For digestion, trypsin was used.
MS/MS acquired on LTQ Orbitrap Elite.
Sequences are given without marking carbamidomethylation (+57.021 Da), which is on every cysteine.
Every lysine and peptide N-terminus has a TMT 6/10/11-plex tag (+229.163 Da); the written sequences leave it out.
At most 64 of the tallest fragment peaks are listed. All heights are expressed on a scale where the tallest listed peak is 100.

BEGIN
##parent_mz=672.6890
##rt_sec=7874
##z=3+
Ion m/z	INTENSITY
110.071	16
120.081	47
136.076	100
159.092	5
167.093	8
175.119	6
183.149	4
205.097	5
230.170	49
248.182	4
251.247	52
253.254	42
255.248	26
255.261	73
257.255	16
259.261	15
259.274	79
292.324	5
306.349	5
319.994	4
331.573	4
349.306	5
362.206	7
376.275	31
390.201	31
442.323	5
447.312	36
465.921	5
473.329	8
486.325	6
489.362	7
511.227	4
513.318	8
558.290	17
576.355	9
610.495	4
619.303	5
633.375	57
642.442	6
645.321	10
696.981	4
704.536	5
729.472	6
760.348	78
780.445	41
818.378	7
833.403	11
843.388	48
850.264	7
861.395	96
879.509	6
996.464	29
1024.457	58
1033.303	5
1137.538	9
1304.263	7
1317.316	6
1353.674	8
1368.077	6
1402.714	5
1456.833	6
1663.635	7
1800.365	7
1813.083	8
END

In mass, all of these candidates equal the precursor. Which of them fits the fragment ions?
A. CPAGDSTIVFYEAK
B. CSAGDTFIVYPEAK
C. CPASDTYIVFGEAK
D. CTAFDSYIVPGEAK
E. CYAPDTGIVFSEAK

C; CPASDTYIVFGEAK.

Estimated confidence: 0.99
Fragment ions: Imm-F = 120.081, Imm-Y = 136.076, int FG = 205.097, tag ion = 230.170, a1 = 362.206, y1 = 376.275, b1 = 390.201, y2 = 447.312, b3 = 558.290, y3 = 576.355, y4 = 633.375, b4 = 645.321, b5 = 760.348, y5 = 780.445, a6 = 833.403, b6-H2O = 843.388, b6 = 861.395, y6 = 879.509, a7 = 996.464, b7 = 1024.457, b8 = 1137.538